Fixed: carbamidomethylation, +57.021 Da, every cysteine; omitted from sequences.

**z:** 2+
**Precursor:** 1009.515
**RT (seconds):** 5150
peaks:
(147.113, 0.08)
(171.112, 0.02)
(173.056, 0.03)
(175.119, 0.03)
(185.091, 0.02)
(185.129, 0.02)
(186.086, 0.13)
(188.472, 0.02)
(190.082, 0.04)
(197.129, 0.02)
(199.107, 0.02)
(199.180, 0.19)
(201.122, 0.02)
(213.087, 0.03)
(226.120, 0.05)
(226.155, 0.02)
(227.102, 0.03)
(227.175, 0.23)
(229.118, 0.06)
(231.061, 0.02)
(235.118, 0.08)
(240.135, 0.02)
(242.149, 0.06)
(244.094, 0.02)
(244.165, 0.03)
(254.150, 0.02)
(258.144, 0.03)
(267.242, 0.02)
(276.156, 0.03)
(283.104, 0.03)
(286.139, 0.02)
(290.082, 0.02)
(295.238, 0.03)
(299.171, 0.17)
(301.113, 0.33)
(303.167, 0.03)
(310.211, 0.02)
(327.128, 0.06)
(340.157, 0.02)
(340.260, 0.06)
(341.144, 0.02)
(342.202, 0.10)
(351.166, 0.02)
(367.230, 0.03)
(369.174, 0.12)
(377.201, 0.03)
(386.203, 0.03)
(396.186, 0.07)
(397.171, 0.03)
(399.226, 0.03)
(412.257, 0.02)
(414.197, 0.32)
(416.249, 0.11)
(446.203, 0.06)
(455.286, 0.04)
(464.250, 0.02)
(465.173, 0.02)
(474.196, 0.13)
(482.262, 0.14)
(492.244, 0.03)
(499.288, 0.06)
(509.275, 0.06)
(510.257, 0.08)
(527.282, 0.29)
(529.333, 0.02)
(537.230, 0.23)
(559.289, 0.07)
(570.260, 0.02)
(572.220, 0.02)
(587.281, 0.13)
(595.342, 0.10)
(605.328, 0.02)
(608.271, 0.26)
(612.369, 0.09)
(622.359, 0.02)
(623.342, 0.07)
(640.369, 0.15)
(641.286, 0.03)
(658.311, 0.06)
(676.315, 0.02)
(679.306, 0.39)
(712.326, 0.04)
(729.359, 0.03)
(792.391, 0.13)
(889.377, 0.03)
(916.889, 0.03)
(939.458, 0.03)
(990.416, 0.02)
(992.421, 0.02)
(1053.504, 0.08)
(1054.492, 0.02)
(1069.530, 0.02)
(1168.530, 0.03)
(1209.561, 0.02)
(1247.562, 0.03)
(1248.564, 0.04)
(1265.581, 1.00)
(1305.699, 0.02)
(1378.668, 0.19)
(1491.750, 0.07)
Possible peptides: {"LLDGQLLPDNFIAACTEK": "99%"}
Mods: only the fixed ones
Elemental formula: C89H144N22O29S
Explained intensity: 74%
Bonds covered: 16 of 17
Protein: S-formylglutathione hydrolase (ESD, P10768)
Location: 229-246
Organism: Homo sapiens
Order not fixed by the main ion series: none
Assigned peaks:
147.11 → y1
276.16 → y2
377.20 → y3
537.23 → y4
608.27 → y5
679.31 → y6
792.39 → y7
939.46 → y8
1053.50 → y9
1168.53 → y10
1265.58 → y11
1378.67 → y12
1491.75 → y13
227.18 → b2
342.20 → b3
399.23 → b4
527.28 → b5
640.37 → b6
258.14 → y2-H2O
1247.56 → y11-H2O
1248.56 → y11-NH3
509.28 → b5-H2O
510.26 → b5-NH3
622.36 → b6-H2O
623.34 → b6-NH3
199.18 → a2
499.29 → a5
612.37 → a6
173.06 → int(DG)
185.09 → int(PD-CO)
185.13 → int(IA)
186.09 → int(GQ)
201.12 → int(LD-CO)
213.09 → int(PD)
229.12 → int(LD)
242.15 → int(QL)
286.14 → int(LDG)
299.17 → int(GQL)
301.11 → int(DGQ)
327.13 → int(PDN)
412.26 → int(GQLL)
414.20 → int(LDGQ)
474.20 → int(PDNF)
587.28 → int(PDNFI)

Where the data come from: This one is from Homo sapiens. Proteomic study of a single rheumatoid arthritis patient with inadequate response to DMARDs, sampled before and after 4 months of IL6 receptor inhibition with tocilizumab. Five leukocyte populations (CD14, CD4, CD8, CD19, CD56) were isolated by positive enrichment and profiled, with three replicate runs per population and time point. Fragmentation by HCD.